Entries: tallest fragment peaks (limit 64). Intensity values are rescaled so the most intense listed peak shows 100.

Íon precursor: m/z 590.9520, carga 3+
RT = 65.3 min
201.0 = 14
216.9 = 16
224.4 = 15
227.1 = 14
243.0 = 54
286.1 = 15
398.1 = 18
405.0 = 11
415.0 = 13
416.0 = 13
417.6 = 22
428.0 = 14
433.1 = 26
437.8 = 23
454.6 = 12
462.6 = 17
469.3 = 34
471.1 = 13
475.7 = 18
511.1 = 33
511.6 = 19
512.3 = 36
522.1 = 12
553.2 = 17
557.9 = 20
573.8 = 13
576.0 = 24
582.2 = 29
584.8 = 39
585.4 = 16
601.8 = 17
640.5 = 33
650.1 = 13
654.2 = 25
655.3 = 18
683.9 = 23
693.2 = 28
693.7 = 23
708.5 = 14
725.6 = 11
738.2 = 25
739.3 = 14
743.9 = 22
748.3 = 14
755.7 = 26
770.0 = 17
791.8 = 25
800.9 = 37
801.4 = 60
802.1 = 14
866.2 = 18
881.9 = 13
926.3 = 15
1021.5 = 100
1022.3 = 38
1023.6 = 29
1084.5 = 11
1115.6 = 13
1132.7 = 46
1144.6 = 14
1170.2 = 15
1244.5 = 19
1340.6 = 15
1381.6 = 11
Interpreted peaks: 243.0 -> y2 | 469.3 -> y4 | 582.2 -> y5 | 1021.5 -> y8 | 511.1 -> y8 2+ | 584.8 -> y9 2+ | 693.2 -> y11 2+ | 800.9 -> y13 2+ | 286.1 -> b3 | 640.5 -> y10-H2O 2+ | 683.9 -> y11-H2O 2+ | 462.6 -> y7 2+ or y11 3+ | 1022.3 -> y8 M+1
Top candidate: GIDTSEFPWRLPESH
Confidence: confident, 99%
Lower-ranked matches: none
Mass error: -1.8 ppm | Intensity explained: 33% | Cleavages seen: 8 of 14 | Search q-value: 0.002 | Peptide ends: one end was not made by the enzyme

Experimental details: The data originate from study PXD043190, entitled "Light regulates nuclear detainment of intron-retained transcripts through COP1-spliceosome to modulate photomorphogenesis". This sample is of Arabidopsis thaliana origin. Sample details: genotype: DCS6 overexpression (YFP tag); treatment: immunoprecipitation bait DCS6 (YFP tag). Enzymatic digestion was performed using trypsin. Acquisition: HCD on Orbitrap Fusion. Fragment m/z values are accurate only to about 0.5.